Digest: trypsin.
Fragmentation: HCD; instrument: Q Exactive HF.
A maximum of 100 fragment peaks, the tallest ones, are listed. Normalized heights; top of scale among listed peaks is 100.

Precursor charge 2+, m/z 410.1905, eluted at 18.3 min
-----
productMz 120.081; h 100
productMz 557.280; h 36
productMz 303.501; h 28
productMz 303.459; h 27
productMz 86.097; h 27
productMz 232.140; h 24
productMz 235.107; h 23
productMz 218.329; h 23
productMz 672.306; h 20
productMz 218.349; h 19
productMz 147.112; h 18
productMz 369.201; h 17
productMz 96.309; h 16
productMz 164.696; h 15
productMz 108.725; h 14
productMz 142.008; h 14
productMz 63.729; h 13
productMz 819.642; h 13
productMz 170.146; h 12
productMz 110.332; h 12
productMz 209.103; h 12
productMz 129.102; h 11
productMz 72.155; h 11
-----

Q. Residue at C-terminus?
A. R, that is, arginine.

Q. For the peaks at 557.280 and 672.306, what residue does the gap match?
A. Difference 115.026, in line with aspartate (D) (residue mass 115.027).

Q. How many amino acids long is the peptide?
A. 7 amino acid residues.

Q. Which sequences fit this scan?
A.
  FDSTHGR (prob. 98%)

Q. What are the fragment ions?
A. Imm-F (120.081) | y2 (232.140) | a2 (235.107) | y3 (369.201) | y5 (557.280) | y6 (672.306)

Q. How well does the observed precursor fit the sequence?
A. With a calculated m/z of 410.1908, the error comes to -0.8 ppm.